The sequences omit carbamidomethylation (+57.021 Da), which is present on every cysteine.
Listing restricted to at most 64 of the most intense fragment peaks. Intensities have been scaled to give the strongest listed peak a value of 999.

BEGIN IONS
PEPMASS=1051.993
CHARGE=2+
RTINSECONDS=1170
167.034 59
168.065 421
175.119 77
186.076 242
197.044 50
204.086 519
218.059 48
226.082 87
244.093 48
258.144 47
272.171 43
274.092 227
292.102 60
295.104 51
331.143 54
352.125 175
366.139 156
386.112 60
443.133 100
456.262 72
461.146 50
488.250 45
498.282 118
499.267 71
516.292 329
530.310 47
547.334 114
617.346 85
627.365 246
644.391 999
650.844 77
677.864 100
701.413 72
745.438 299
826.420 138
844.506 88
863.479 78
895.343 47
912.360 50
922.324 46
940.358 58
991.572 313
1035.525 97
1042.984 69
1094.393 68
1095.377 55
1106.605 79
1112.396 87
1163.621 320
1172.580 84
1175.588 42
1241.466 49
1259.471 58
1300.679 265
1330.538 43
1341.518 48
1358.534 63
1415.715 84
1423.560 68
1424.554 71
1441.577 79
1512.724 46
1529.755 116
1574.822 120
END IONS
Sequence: ENCGLNDHGDFVTPPFRK (99%)
PTMs: only the fixed ones; Calculated monoisotopic mass: 2101.9640 Da; Bond coverage: 12 of 17; Taxon: Homo sapiens; Observed mass: 2101.971 Da; Residues whose order the peaks leave open: E1-N2, C3-G4, P15-K18
Matched peaks:
218.059,internal CG
226.082,b2-H2O
244.093,b2
331.143,internal CGL
386.112,b3-H2O
443.133,b4-H2O
461.146,b4
498.282,internal PPFR
530.310,y4-NH3
547.334,y4
627.365,y5-NH3
644.391,y5
650.844,y11++
745.438,y6
844.506,y7
912.360,a8
940.358,b8
991.572,y8
1042.984,precursor-H2O++
1094.393,b10-H2O
1095.377,b10-NH3
1106.605,y9
1112.396,b10
1163.621,y10
1241.466,b11-H2O
1259.471,b11
1300.679,y11
1341.518,b12-NH3
1358.534,b12
1415.715,y12
1441.577,b13-H2O
1512.724,y13-NH3
1529.755,y13

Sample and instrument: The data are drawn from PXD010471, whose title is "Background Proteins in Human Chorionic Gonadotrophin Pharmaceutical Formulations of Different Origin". The sample comes from Homo sapiens. Peptides were produced with trypsin as the protease. How were the spectra acquired? On Q Exactive, using HCD.